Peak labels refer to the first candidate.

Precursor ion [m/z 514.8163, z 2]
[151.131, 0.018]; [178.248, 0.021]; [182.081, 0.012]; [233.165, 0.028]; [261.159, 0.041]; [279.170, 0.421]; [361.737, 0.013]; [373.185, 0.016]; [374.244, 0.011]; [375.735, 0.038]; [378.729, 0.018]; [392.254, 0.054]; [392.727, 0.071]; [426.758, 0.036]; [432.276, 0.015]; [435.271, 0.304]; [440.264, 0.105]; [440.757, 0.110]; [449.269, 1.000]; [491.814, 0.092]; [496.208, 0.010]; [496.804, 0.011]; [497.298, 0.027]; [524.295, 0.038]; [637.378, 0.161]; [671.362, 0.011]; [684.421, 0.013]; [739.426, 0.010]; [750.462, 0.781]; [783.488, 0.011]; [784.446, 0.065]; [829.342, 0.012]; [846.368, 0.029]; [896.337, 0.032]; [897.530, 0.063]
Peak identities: 279.170 y2 | 392.254 y3 | 524.295 b5 | 637.378 b6 | 750.462 b7 | 375.735 b7^2 | 897.530 b8 | 449.269 b8^2 | 261.159 y2-H2O | 374.244 y3-H2O | 440.264 b8-H2O^2 | 440.757 b8-NH3^2
Putative IDs:
* GPRNVLLFL (99%)
Mass error: +0.2 ppm
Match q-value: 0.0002
From protein: V-type proton ATPase subunit S1 (ATP6AP1, Q15904)
Residues: 85-93
Species: Homo sapiens
Order not shown by the fragments: G1-V5

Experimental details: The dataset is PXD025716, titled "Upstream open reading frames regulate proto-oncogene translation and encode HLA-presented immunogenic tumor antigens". The sample was taken from Homo sapiens. Conditions of this sample: material: CD34-enriched hematopoietic progenitor cells from mobilized blood; clinical group: benign (no hematological malignancy); extract: HLA class I peptides (W6/32 immunoaffinity); method: nano-LC-MS/MS, Orbitrap Fusion Lumos, CID, positive. No protease was added before measurement. MS2 fragmentation method: CID.